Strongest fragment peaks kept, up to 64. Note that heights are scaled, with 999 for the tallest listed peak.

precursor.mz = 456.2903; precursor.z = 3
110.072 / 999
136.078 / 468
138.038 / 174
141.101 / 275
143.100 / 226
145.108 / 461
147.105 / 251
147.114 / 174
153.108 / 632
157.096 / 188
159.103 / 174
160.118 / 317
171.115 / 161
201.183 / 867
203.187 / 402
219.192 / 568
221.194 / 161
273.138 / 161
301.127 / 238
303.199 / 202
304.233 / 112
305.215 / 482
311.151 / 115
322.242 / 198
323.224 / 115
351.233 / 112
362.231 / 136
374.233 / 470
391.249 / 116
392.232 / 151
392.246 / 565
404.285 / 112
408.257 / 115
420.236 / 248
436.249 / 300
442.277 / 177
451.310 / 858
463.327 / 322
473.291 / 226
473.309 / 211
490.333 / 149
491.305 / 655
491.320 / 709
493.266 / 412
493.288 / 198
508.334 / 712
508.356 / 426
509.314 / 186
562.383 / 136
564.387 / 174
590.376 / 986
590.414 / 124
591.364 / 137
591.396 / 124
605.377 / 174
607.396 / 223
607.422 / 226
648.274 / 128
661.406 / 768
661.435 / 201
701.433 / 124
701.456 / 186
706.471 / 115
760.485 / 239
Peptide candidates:
#1 [iTRAQ8plex]-SVVAVVGK[iTRAQ8plex], probability 99%
Formula: C48[13C]14H111N15[15N]2O16
Error: -23.0 ppm
Matched intensity: 30%
Bonds covered: 7 of 7
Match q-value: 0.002
Order not shown by the fragments: none
Marked peaks: y1 at 451.31 | y2 at 508.33 | y3 at 607.40 | y4 at 706.47 | b1 at 392.25 | b2 at 491.32 | b3 at 590.38 | b4 at 661.41 | b5 at 760.49 | b2-H2O at 473.31 | a2 at 463.33 | a3 at 562.38

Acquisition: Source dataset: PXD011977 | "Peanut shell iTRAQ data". The origin of the sample is Arachis hypogaea. Conditions of this sample: run type: fraction series; material: shell; extract: high-pH reversed-phase peptide fraction; itraq channels: mixed treatment conditions. Cleaved with trypsin. The instrument in this experiment was TripleTOF 5600.